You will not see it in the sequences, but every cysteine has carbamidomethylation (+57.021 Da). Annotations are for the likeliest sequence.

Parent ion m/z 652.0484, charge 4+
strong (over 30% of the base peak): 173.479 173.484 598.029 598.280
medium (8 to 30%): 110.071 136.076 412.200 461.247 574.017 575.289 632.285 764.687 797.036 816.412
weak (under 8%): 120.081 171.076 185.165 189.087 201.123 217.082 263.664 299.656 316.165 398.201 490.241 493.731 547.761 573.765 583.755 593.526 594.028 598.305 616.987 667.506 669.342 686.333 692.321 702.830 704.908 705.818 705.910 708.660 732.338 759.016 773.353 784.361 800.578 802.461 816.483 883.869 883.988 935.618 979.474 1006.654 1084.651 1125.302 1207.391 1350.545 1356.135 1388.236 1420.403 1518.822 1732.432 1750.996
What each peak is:
y5	461.247
y6 +H	598.305
y6^2	299.656
y7 +A	669.342
y8 +F	816.412
y9 +Y	979.474
y9^2	490.241
y17^3	708.660
y18^3 +A	732.338
y19^3 +P	764.687
y19^4	573.765
y20^3 +P	797.036
y20^4	598.029
b2 +TD	217.082
a2	189.087
internal PAF	316.165
internal PPAFIC	686.333
immonium H	110.071
immonium F	120.081
immonium Y	136.076
y19^4 isotope	574.017
y20^4 isotope	598.280
Hits:
1. TDPPAFICHYYNFYFAHTAGGR - probable, 90%
Mods: only the fixed ones
Calculated monoisotopic mass: 2604.1645 Da
Intensity explained: 48%
Cleavages seen: 9 of 21
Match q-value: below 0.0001
Protein match: heme oxygenase (biliverdin-producing) (CHLRE_10g423500v5, A0A2K3D9D4)
Location: 170-191
Measured neutral mass: 2604.164 Da

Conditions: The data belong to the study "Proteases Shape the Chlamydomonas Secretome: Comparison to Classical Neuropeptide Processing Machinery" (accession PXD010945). Species of origin: Chlamydomonas reinhardtii. Sample conditions: material: soluble secretome of mating gametes; extract: SDS-PAGE gel slice, tryptic digest. Digestion: trypsin. The spectra come from Orbitrap Fusion, and fragmentation was by HCD.